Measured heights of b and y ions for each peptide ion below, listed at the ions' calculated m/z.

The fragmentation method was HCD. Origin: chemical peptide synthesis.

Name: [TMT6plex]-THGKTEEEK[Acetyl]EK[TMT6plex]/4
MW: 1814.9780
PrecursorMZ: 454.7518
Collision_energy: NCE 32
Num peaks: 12
327.2003 5 b4 2+
338.2156 13 y3 2+
376.2757 97 y1
377.7241 6 b5 2+
437.8962 2 b9 3+
442.2454 21 b6 2+
505.3183 100 y2
506.7667 31 b7 2+
571.2880 63 b8 2+
653.3932 2 b4
656.3408 14 b9 2+
675.4238 5 y3

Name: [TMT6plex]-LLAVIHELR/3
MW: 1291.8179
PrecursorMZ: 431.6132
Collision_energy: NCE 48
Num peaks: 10
175.1190 39 y1
277.6559 13 y4 2+
288.2030 39 y2
343.2543 90 b1
417.2456 20 y3
456.3383 100 b2
527.3754 74 b3
554.3045 16 y4
626.4438 8 b4
667.3886 4 y5

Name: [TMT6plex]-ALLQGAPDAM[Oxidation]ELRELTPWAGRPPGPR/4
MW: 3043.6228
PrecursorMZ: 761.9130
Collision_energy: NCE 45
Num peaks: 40
175.1190 23 y1
213.6266 1 y4 2+
262.1530 6 y5 2+
272.1717 5 y2
301.2073 80 b1
329.1932 4 y3
340.2036 2 y6 2+
364.2017 3 y10 3+
368.7143 2 y7 2+
404.2328 3 y8 2+
414.2914 100 b2
426.2459 16 y4
497.2725 3 y9 2+
523.2987 79 y5
527.3754 78 b3
530.6268 1 y14 3+
545.7989 19 y10 2+
568.3215 17 y15 3+
596.3227 6 y11 2+
611.3357 4 y16 3+
652.8647 8 y12 2+
655.4340 37 b4
712.4555 60 b5
717.3860 12 y13 2+
736.4213 3 y7
778.3988 2 y21 3+
783.4926 36 b6
795.4366 4 y14 2+
807.4584 5 y8
851.9786 2 y15 2+
915.4816 8 y25 3+
916.4999 6 y16 2+
927.5032 3 b15 2+
993.5377 7 y9
995.5723 14 b8
1066.6094 4 b9
1090.5905 12 y10
1131.5760 4 y20 2+
1155.1117 7 b19 2+
1191.6382 3 y11

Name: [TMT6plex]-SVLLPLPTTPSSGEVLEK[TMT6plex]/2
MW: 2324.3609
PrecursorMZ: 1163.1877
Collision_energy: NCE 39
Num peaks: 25
317.2022 19 b1
376.2757 22 y1
416.2707 53 b2
505.3183 12 y2
529.3547 100 b3
587.8295 2 y9 2+
618.4024 15 y3
638.3533 2 y10 2+
642.4388 73 b4
717.4708 8 y4
737.4036 3 y12 2+
739.4915 7 b5
846.5134 2 y5
852.5756 15 b6
903.5349 7 y6
990.5669 5 y7
1050.6760 1 b8
1077.5989 2 y8
1151.7238 1 b9
1174.6517 27 y9
1275.6993 5 y10
1376.7471 2 y11
1473.7998 20 y12
1586.8839 1 y13
1683.9366 8 y14

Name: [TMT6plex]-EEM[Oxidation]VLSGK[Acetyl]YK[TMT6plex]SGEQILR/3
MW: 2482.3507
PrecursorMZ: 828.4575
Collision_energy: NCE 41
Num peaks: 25
175.1190 100 y1
288.2030 13 y2
358.2085 3 y6 2+
359.2128 73 b1
401.2871 8 y3
488.2554 72 b2
529.3456 33 y4
580.3535 8 y8 2+
635.2908 13 b3
658.3882 3 y5
661.8851 7 y9 2+
715.4097 16 y6
734.3592 9 b4
746.9379 3 y10 2+
775.4486 11 y11 2+
802.4418 27 y7
818.9647 8 y12 2+
875.5067 9 y13 2+
925.0409 5 y14 2+
1098.5847 3 b15 2+
1159.6996 6 y8
1322.7629 6 y9
1549.8900 3 y11
1636.9220 7 y12
1750.0061 2 y13

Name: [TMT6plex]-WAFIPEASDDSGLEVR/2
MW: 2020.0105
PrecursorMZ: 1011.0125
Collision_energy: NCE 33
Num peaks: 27
175.1190 15 y1
274.1874 32 y2
403.2299 2 y3
416.2495 39 b1
487.2866 52 b2
573.3355 3 y5
634.3550 100 b3
637.7966 3 y12 2+
660.3675 58 y6
747.4391 93 b4
775.3945 33 y7
890.4214 2 y8
973.5345 7 b6
977.4534 4 y9
1044.5715 3 b7
1048.4906 15 y10
1131.6036 2 b8
1177.5331 3 y11
1246.6306 7 b9
1274.5859 93 y12
1361.6575 10 b10
1387.6699 14 y13
1505.7109 1 b12
1534.7384 14 y14
1605.7755 12 y15
1618.7950 1 b13
1747.8376 1 b14

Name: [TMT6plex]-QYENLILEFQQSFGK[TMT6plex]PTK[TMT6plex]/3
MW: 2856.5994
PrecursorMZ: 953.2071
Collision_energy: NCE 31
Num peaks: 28
358.2288 27 b1
376.2757 45 y1
494.8314 18 y5 2+
521.2921 9 b2
568.3656 18 y6 2+
574.3762 91 y3
611.8817 18 y7 2+
650.3347 18 b3
675.9109 9 y8 2+
739.9402 9 y9 2+
764.3776 18 b4
813.4744 27 y10 2+
877.4617 45 b5
877.9957 18 y11 2+
934.5377 55 y12 2+
988.6555 36 y5
990.5458 55 b6
991.0798 27 y13 2+
1103.6299 27 b7
1104.6433 27 y15 2+
1135.7240 18 y6
1142.6226 100 b15 2+
1169.1646 9 y16 2+
1222.7560 27 y7
1232.6724 27 b8
1241.6727 9 b17 2+
1250.6963 27 y17 2+
1379.7408 9 b9

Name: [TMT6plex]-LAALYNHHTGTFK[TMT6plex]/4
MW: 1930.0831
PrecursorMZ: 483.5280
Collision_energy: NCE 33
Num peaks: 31
262.1757 9 y2 2+
312.6996 2 y3 2+
343.2543 10 b1
376.2757 82 y1
383.8837 1 b8 3+
414.2914 31 b2
417.5663 4 b9 3+
436.5735 6 b10 3+
445.2332 3 y9 3+
460.2636 14 y6 2+
470.2560 3 b11 3+
482.9279 8 y10 3+
485.3285 100 b3
506.7925 7 b7 2+
523.3442 45 y2
528.7930 9 y7 2+
575.3220 11 b8 2+
585.8145 13 y8 2+
598.4125 48 b4
624.3918 9 y3
625.8458 4 b9 2+
654.3565 7 b10 2+
667.3462 16 y9 2+
681.4133 17 y4
704.8804 3 b11 2+
723.8882 2 y10 2+
761.4759 5 b5
782.4610 14 y5
875.5188 7 b6
919.5199 7 y6
1012.5778 5 b7

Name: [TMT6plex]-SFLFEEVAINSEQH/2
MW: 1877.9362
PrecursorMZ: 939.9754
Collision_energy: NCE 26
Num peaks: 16
156.0768 100 y1
284.1353 33 y2
500.2100 22 y4
577.3547 22 b3
614.2529 44 y5
724.4232 11 b4
727.3369 22 y6
798.3741 22 y7
853.4657 22 b5
982.5083 33 b6
1081.5768 44 b7
1152.6139 44 b8
1265.6979 44 b9
1379.7408 11 b10
1595.8154 11 b12
1723.8740 22 b13

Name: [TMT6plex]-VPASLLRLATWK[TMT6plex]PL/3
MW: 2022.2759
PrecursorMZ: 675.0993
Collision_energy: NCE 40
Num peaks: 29
229.1547 26 y2
329.2386 94 b1
426.2914 1 b2
483.8185 11 b7 2+
497.3285 6 b3
540.3605 1 b8 2+
575.8791 2 b9 2+
584.3605 21 b4
586.4125 15 y3
607.3846 2 y8 2+
626.4030 2 b10 2+
663.9266 2 y9 2+
697.4446 30 b5
719.4426 4 b11 2+
720.4686 10 y10 2+
763.9846 3 y11 2+
772.4919 8 y4
799.5032 4 y12 2+
810.5287 8 b6
848.0296 100 y13 2+
873.5396 11 y5
898.0715 7 b12 2+
944.5767 13 y6
1057.6608 9 y7
1213.7618 1 y8
1326.8459 1 y9
1437.8779 2 b11
1439.9299 2 y10
1597.9991 1 y12

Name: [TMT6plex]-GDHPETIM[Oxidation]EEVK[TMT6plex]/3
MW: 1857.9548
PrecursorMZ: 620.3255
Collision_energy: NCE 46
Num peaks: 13
270.1424 12 b3 2+
287.1917 4 b1
318.6688 3 b4 2+
376.2757 36 y1
383.1901 18 b5 2+
402.2186 100 b2
433.7139 5 b6 2+
475.3441 21 y2
539.2775 93 b3
604.3867 12 y3
636.3303 2 b4
733.4293 10 y4
765.3729 4 b5